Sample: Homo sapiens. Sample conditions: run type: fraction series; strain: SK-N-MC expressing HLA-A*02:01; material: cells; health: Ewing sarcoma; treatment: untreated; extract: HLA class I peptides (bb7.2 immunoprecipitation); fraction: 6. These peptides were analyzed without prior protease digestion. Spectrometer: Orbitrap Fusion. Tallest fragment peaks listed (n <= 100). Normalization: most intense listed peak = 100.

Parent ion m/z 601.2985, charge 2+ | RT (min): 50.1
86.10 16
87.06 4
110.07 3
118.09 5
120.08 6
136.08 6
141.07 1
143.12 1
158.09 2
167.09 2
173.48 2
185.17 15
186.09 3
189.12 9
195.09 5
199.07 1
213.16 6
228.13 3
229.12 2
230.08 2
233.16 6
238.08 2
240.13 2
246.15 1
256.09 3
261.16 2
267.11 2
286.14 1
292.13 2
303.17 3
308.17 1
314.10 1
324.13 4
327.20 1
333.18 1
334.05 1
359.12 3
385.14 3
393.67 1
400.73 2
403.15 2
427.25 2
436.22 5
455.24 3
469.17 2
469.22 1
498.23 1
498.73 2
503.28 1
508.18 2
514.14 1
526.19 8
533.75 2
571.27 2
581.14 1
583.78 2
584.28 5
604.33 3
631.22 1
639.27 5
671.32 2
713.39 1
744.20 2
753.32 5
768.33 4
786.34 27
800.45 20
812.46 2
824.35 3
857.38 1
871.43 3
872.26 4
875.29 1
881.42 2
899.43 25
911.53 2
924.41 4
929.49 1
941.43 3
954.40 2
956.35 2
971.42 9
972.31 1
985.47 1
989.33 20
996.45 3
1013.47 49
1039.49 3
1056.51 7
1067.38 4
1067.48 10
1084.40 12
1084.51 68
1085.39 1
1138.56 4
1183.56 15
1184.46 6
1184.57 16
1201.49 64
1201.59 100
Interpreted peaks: 118.09 = y1, 189.12 = y2, 303.17 = y3, 941.43 = y9, 261.16 = b2, 455.24 = b4, 584.28 = b5, 671.32 = b6, 786.34 = b7, 393.67 = b7++, 899.43 = b8, 1013.47 = b9, 1084.51 = b10, 286.14 = y3-NH3, 924.41 = y9-NH3, 768.33 = b7-H2O, 881.42 = b8-H2O, 996.45 = b9-NH3, 498.23 = b9-H2O++, 498.73 = b9-NH3++, 1067.48 = b10-NH3, 533.75 = b10-H2O++, 233.16 = a2, 427.25 = a4, 871.43 = a8, 985.47 = a9, 1056.51 = a10, 1201.59 = precursor, 308.17 = internal IGH, 324.13 = internal GHE, 469.17 = internal HESD, 86.10 = immonium L/I, 87.06 = immonium N, 110.07 = immonium H, 120.08 = immonium F
Peptide: FIGHESDINAV
Estimated probability: 99%
Runners-up: none close
Molecular formula: C53H80N14O18; Calculated monoisotopic mass: 1200.5775 Da; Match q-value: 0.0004; Organism: Homo sapiens